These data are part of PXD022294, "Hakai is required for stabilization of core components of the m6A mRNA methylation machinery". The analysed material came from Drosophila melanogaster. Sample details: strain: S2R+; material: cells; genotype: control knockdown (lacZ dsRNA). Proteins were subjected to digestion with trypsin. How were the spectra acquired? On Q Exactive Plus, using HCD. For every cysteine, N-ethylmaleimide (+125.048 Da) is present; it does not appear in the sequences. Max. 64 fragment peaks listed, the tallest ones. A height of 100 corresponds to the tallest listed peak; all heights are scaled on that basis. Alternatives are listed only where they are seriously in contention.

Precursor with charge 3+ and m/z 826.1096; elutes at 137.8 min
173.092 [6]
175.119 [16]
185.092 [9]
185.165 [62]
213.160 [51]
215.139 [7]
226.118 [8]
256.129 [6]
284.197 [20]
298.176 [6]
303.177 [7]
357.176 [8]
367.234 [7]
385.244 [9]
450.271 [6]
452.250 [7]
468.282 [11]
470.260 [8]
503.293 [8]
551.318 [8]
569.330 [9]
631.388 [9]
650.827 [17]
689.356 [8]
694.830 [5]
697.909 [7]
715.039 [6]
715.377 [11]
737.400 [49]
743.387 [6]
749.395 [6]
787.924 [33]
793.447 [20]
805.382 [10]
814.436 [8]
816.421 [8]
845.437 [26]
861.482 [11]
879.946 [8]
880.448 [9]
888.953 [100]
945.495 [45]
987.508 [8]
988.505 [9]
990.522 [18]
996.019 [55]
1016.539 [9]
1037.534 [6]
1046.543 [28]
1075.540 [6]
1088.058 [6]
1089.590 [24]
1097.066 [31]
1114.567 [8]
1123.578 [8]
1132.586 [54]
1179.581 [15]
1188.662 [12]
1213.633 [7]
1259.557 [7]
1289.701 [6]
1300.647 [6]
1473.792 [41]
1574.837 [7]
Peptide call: IVATTTLSDTPSTVVETEKQSLR 99%
PTMs: none
Formula: C105H182N28O40
Monoisotopic mass: 2475.3068 Da
Mass error: +0.1 ppm
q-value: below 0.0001
Measured neutral mass: 2475.307 Da
Residues whose order the peaks leave open: I1-V2, P11-S12, T17-E18, Q20-L22
Interpreted peaks:
173.092 [6] int. AT
175.119 [16] y1
185.092 [9] int. PS
185.165 [62] a2
213.160 [51] b2
215.139 [7] int. TL
226.118 [8] n/a
256.129 [6] n/a
284.197 [20] b3
298.176 [6] n/a
303.177 [7] n/a
357.176 [8] n/a
367.234 [7] b4-H2O
385.244 [9] b4
450.271 [6] n/a
452.250 [7] n/a
468.282 [11] b5-H2O
470.260 [8] n/a
503.293 [8] y4
551.318 [8] n/a
569.330 [9] b6-H2O
631.388 [9] y5
650.827 [17] n/a
689.356 [8] n/a
694.830 [5] n/a
697.909 [7] n/a
715.039 [6] n/a
715.377 [11] n/a
737.400 [49] y13++
743.387 [6] n/a
749.395 [6] n/a
787.924 [33] y14++
793.447 [20] n/a
805.382 [10] n/a
814.436 [8] n/a
816.421 [8] n/a
845.437 [26] y15++
861.482 [11] y7
879.946 [8] y16-H2O++
880.448 [9] y16-NH3++
888.953 [100] y16++
945.495 [45] y17++
987.508 [8] n/a
988.505 [9] n/a
990.522 [18] y8
996.019 [55] y18++
1016.539 [9] n/a
1037.534 [6] y19-H2O++
1046.543 [28] y19++
1075.540 [6] n/a
1088.058 [6] y20-H2O++
1089.590 [24] y9
1097.066 [31] y20++
1114.567 [8] n/a
1123.578 [8] y21-H2O++
1132.586 [54] y21++
1179.581 [15] n/a
1188.662 [12] y10
1213.633 [7] n/a
1259.557 [7] n/a
1289.701 [6] y11
1300.647 [6] n/a
1473.792 [41] y13
1574.837 [7] y14